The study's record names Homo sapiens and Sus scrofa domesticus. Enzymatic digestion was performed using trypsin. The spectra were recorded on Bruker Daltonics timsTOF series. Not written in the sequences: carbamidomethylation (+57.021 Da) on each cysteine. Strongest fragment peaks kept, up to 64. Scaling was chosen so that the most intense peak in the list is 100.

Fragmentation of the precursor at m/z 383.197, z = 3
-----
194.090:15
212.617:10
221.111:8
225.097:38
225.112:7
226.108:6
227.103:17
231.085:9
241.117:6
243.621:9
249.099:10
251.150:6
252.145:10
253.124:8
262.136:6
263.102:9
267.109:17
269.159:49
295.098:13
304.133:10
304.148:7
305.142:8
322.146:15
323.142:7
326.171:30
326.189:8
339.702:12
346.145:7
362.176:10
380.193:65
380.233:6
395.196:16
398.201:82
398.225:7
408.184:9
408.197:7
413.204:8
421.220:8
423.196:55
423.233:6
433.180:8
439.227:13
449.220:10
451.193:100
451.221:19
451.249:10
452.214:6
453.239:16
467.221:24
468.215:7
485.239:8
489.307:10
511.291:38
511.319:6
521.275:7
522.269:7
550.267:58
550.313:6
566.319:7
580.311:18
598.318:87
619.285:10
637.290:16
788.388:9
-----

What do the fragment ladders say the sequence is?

The neutral mass calculated from the precursor m/z 383.197 and charge 3+ is 1146.569 Da.

y-ion ladder, read starting at the C-terminus, from H2O plus a proton (19.018):
y2 269.159: +250.141 = a gap (could be H + L/I, in either order)
y3 398.201: +129.042 = E
y4 511.291: +113.090 = L/I
y5 598.318: +87.027 = S
Beyond the last y ion, up to the whole peptide (MH+): 549.26 = a gap, left open

The b ladder begins at 1.007 (a proton) and is read from the N-terminus:
b2 225.097: +224.090 = a gap (could be H + S, in either order)
b3 322.146: +97.049 = P
b4 451.193: +129.047 = E
b5 550.267: +99.074 = V
b6 637.290: +87.023 = S

So far the sequence reads <224.090>PEVSLE<250.141>, with masses in place of the unread parts. Each L may be isoleucine.

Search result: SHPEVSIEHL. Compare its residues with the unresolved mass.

Gap 224.090 -> SH (224.091)
Gap 250.141 -> HL (250.143)
The whole peptide comes to 1146.567 Da, against 1146.569 measured.

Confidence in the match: almost certain
Peak labels: {"269.159": "y2", "398.201": "y3", "511.291": "y4", "598.318": "y5", "225.097": "b2", "322.146": "b3", "451.193": "b4", "550.267": "b5", "637.290": "b6", "251.150": "y2-18", "380.193": "y3-18", "580.311": "y5-18", "453.239": "y8-18(2+)", "433.180": "b4-18", "619.285": "b6-18", "423.196": "a4", "522.269": "a5", "227.103": "PE internal", "249.099": "EH-18 internal", "267.109": "EH internal", "326.171": "PEV internal", "413.204": "PEVS internal", "467.221": "SIEH internal"}